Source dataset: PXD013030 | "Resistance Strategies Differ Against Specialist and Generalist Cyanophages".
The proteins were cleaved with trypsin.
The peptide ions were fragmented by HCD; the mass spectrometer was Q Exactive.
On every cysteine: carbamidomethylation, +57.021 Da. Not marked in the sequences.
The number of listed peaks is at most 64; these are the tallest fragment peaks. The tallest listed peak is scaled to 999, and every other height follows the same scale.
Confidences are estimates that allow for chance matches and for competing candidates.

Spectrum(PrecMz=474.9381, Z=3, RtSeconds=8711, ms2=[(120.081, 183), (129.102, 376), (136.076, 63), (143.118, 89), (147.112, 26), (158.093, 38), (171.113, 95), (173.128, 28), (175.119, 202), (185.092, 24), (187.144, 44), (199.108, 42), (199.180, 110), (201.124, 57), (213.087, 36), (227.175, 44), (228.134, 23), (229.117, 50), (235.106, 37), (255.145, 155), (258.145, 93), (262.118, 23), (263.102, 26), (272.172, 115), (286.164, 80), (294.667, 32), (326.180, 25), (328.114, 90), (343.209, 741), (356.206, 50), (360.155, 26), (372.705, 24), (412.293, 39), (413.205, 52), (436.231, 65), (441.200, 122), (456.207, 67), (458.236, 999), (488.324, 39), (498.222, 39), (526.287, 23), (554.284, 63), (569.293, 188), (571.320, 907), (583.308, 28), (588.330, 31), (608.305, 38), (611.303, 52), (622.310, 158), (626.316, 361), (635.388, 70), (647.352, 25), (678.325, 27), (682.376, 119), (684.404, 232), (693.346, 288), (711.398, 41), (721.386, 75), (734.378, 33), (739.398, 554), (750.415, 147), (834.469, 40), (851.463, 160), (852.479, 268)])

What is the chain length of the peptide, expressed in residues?
Length: 13 residues.

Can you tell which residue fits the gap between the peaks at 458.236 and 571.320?
The distance between the peaks is 113.084, which fits the residue mass of leucine or isoleucine (L/I), 113.084.

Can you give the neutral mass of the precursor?
Take the m/z, subtract 1.00728, multiply what remains by 3, and you get 1421.792 Da.

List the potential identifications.
GIKPDDILLDAPR
Conf.: 0.99

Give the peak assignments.
143.118: a2; 158.093: y1-NH3; 171.113: b2; 175.119: y1; 185.092: internal PD-CO; 199.180: internal IL-CO; 201.124: internal DI-CO; 213.087: internal PD; 227.175: internal IL; 229.117: internal DI; 255.145: y2-NH3; 272.172: y2; 286.164: y5(2+); 326.180: y3-NH3; 328.114: internal PDD; 343.209: y3; 441.200: internal PDDI; 456.207: internal KPDD; 458.236: y4; 554.284: internal PDDIL; 571.320: y5; 608.305: b6-H2O; 626.316: b6; 684.404: y6; 721.386: b7-H2O; 739.398: b7; 834.469: b8-H2O; 852.479: b8

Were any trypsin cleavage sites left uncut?
No missed cleavages.

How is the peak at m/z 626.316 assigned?
Ion: b6. m/z: 626.316. Corresponds to the first 6 residues (GIKPDD), charge 1+.

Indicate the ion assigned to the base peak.
The annotation at m/z 458.236 is y4, which stands for the last 4 residues (DAPR), charge 1+.

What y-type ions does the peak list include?
y1, y2, y3, y4, y5 and y6.